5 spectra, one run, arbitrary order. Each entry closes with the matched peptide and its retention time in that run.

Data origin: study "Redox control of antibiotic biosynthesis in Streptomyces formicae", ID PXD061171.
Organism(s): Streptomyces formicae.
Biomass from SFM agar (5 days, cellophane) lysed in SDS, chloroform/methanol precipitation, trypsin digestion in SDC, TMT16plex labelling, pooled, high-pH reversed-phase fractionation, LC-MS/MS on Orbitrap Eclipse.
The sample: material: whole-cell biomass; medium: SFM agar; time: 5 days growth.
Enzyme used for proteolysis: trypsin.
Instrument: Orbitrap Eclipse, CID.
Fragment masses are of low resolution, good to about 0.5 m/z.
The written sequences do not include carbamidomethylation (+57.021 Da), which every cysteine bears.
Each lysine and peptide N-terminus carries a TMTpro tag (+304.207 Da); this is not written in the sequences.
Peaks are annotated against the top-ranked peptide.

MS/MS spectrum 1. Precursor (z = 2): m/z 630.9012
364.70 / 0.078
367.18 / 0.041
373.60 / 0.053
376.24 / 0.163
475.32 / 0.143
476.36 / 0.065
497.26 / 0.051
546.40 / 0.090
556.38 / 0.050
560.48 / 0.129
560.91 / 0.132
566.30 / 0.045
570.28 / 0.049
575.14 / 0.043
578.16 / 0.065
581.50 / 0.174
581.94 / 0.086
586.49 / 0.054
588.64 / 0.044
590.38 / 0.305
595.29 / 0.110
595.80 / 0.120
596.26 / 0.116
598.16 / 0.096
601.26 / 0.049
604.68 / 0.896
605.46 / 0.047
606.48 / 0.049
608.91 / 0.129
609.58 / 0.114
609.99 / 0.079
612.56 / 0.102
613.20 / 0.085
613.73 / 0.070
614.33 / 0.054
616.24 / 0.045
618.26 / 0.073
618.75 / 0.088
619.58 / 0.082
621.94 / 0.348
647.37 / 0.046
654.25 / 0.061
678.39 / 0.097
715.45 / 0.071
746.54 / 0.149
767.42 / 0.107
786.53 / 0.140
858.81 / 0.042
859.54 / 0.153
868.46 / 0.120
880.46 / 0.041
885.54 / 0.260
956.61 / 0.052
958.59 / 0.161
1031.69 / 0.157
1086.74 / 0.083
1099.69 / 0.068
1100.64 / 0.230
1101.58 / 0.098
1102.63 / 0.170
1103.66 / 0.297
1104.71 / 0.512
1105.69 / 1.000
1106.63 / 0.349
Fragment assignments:
mz,ion
376.24,b_1
475.32,b_2
546.40,b_3
621.94,prec-H2O(2+)
647.37,b_4
715.45,y_6
746.54,b_5
786.53,y_7
859.54,b_6
885.54,y_8
958.59,b_7
1086.74,b_8
Leading candidate: AVATVLVQR
Confidence: 0.99
Eluted at 64.6 min

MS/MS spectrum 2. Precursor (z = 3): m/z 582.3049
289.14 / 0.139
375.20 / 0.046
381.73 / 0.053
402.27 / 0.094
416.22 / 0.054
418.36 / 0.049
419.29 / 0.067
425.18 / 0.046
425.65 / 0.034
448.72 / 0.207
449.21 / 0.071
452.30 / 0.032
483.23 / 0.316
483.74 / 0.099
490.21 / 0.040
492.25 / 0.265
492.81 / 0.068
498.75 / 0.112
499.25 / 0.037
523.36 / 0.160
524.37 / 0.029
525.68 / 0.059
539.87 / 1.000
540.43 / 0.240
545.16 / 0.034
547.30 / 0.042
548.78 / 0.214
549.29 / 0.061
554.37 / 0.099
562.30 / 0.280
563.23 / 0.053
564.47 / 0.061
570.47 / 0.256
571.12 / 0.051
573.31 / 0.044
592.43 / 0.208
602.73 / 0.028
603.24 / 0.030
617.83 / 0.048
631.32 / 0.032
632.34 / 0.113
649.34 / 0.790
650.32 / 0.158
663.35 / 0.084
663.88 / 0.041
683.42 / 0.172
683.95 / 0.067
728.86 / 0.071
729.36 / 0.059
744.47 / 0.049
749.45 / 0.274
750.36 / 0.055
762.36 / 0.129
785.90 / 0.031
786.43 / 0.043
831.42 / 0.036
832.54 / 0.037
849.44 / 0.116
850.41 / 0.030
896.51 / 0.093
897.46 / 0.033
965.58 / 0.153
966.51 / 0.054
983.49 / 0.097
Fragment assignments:
mz,ion
289.14,y_2
381.73,y_6(2+)
402.27,y_3
452.30,b_1
483.23,b_6-H2O(2+)
492.25,b_6(2+)
498.75,y_8(2+)
523.36,b_2
524.37,b_2 iso1
539.87,b_7-H2O(2+)
548.78,b_7(2+)
554.37,y_9-H2O(2+)
562.30,y_4
592.43,a_3 or b_8(2+)
631.32,y_5-H2O
632.34,y_5-NH3
649.34,y_5
650.32,y_5 iso1
663.35,b_9-H2O(2+)
728.86,b_10(2+)
749.45,b_4
750.36,b_4 iso1
762.36,y_6
785.90,b_11(2+)
831.42,y_7-H2O
849.44,y_7
850.41,y_7 iso1
896.51,b_5
897.46,b_5 iso1
965.58,b_6-H2O
966.51,b_6-H2O iso1
983.49,b_6
Leading candidate: FAPEFSLSCLNR
Confidence: 0.99
Eluted at 86.8 min

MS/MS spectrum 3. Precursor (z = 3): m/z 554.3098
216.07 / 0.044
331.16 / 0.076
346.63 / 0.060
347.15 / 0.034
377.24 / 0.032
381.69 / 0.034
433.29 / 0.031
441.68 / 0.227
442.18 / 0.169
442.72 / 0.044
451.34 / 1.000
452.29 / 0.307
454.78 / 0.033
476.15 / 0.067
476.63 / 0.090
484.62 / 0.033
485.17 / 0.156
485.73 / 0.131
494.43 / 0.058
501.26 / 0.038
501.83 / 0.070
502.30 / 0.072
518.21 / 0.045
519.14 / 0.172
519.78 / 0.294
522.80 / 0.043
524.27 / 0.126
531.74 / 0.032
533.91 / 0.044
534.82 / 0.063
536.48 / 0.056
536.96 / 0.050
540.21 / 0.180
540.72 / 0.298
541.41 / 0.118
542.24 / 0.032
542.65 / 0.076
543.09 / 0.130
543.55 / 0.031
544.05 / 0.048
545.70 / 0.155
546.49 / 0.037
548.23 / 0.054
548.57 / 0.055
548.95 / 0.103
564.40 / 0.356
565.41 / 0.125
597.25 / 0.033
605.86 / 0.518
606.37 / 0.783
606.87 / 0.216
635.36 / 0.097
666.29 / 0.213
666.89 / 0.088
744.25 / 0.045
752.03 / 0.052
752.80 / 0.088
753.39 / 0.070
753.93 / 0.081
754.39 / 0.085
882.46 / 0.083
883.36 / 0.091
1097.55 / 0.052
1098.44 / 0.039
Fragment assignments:
mz,ion
377.24,b_4(2+)
441.68,b_5(2+)
451.34,y_1
452.29,y_1 iso1
454.78,y_5(2+)
485.17,b_6(2+)
540.21,b_7-H2O(2+)
564.40,y_2
565.41,y_2 iso1
605.86,b_8(2+)
753.39,b_4
882.46,b_5
1097.55,b_7
1098.44,b_7 iso1
Leading candidate: GNYNESQIK
Confidence: 0.99
Eluted at 50.0 min

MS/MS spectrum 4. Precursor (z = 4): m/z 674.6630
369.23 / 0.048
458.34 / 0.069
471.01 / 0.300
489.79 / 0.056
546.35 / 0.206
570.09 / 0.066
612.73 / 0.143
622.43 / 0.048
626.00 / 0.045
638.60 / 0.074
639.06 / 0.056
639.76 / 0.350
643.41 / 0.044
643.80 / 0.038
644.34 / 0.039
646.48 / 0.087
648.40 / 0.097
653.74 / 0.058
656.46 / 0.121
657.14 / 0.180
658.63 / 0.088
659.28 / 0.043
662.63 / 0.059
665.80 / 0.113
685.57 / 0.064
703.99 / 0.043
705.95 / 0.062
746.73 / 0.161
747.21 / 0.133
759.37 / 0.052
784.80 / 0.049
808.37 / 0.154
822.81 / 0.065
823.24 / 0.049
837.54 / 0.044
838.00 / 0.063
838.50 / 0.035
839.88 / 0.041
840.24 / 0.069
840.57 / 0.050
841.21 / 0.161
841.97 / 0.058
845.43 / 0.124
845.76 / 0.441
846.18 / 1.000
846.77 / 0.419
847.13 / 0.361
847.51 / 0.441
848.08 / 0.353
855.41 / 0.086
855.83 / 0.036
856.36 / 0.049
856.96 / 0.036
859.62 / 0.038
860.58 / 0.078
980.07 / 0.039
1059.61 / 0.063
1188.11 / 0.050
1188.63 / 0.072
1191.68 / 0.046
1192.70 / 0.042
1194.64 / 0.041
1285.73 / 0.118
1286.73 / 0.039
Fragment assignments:
mz,ion
458.34,y_4
643.41,y_12(2+)
646.48,b_9(3+)
658.63,y_6
747.21,b_12(3+)
759.37,y_7
808.37,b_14(3+)
841.21,b_15(3+)
847.51,b_2-H2O
859.62,y_13(2+)
860.58,y_8
980.07,y_15(2+)
1059.61,y_10
1188.63,y_11
1285.73,y_12
1286.73,y_12 iso1
Leading candidate: KQIKPEAQTTAEIAVR
Confidence: 0.99
Eluted at 57.3 min

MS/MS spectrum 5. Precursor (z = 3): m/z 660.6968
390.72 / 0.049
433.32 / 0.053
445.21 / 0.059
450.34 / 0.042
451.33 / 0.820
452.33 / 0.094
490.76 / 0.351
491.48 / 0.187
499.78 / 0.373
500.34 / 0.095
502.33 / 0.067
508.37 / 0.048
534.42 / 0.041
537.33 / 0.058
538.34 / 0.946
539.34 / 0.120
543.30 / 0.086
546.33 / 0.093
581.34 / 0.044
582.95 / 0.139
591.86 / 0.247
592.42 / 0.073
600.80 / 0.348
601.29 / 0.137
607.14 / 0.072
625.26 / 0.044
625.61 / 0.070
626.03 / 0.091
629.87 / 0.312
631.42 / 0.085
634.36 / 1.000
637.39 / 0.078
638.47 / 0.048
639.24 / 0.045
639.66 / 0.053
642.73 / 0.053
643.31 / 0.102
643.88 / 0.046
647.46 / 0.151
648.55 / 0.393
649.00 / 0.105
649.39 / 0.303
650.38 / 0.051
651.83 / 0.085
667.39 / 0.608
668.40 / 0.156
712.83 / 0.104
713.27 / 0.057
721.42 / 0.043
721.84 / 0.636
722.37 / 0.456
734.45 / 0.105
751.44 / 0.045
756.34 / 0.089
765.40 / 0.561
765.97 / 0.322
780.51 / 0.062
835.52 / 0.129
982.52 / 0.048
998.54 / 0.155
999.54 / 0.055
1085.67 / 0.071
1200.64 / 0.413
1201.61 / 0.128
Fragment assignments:
mz,ion
390.72,y_4(2+)
451.33,y_1
452.33,y_1 iso1
490.76,b_6-H2O(2+)
499.78,b_6(2+)
534.42,b_7-H2O(2+)
538.34,y_2
539.34,y_2 iso1
543.30,b_7(2+)
546.33,b_2
591.86,b_8-H2O(2+)
600.80,b_8(2+)
647.46,b_3
648.55,b_9-H2O(2+)
667.39,y_3
668.40,y_3 iso1
712.83,b_10-H2O(2+)
721.84,b_10(2+)
734.45,b_4
756.34,b_11-H2O(2+)
765.40,b_11(2+)
780.51,y_4
835.52,b_5
982.52,y_6
998.54,b_6
999.54,b_6 iso1
1085.67,b_7
1200.64,b_8
1201.61,b_8 iso1
Leading candidate: QLTSTYSDIESK
Confidence: 0.99
Eluted at 65.3 min